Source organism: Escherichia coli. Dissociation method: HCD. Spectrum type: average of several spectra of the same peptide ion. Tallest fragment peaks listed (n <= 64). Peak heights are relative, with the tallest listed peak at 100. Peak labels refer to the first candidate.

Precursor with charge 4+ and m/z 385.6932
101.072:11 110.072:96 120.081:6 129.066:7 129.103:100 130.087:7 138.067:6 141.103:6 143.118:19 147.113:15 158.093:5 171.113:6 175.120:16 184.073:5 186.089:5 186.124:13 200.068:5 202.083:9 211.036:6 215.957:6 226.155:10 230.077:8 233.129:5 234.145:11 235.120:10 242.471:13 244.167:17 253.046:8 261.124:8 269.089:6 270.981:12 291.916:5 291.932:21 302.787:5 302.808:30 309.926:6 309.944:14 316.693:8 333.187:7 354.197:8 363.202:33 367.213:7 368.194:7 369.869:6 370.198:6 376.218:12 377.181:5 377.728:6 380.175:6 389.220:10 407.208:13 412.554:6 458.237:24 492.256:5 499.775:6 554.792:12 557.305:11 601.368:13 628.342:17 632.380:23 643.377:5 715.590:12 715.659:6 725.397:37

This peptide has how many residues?
15 residues long.

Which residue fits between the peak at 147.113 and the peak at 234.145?
gap=87.032; residue=serine (S); residue mass=87.032

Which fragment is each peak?
immonium Q	101.072
immonium H	110.072
y1-H2O	129.103
y1-NH3	130.087
y1	147.113
a2	202.083
b2	230.077
y2	234.145
y7³⁺	242.471
b3-H2O	269.089
y10³⁺	333.187
y7-H2O²⁺	354.197
y7²⁺	363.202
y4	458.237
int(PAVSH)	492.256
y11-NH3²⁺	554.792
y5	557.305
y6	628.342
y7	725.397

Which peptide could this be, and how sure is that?
#1 NDGQQSGKPAVSHSK, probability 99%

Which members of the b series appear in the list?
b2.

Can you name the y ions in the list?
y1, y2, y4, y5, y6, y7 and y10.